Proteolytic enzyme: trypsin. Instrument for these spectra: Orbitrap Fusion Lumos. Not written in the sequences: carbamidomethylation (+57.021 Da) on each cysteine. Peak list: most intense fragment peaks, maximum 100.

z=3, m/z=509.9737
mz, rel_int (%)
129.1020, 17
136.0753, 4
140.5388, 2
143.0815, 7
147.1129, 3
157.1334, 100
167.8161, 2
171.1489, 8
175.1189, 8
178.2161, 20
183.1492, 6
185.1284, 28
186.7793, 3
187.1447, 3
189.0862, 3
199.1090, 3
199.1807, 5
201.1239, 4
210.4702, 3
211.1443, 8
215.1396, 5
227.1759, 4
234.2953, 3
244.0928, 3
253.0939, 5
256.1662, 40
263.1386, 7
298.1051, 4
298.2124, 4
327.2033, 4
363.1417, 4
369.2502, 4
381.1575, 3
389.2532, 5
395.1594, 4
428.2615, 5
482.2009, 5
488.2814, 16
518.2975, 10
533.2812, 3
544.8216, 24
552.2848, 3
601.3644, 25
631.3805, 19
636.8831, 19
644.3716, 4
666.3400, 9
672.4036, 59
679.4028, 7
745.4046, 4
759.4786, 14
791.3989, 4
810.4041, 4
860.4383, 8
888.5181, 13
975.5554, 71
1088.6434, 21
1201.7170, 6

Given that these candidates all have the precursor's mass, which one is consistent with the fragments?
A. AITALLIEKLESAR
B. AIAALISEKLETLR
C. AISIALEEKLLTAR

Answer: B, AIAALISEKLETLR. b and y ions matched: 3 for A, 17 for B and 3 for C.

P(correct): 99%
Peak labels:
ion	m/z
internal AA	143.0815
a2	157.1334
y1	175.1189
b2	185.1284
internal TL-CO	187.1447
internal LI-CO	199.1807
internal IS	201.1239
internal TL	215.1396
internal LI	227.1759
b3	256.1662
internal ALI	298.2124
b4	327.2033
internal IAAL	369.2502
y3	389.2532
y8++	488.2814
y4	518.2975
y9++	544.8216
y10++	601.3644
y5	631.3805
y11++	636.8831
y12++	672.4036
y6	759.4786
y7	888.5181
y8	975.5554
y9	1088.6434
y10	1201.7170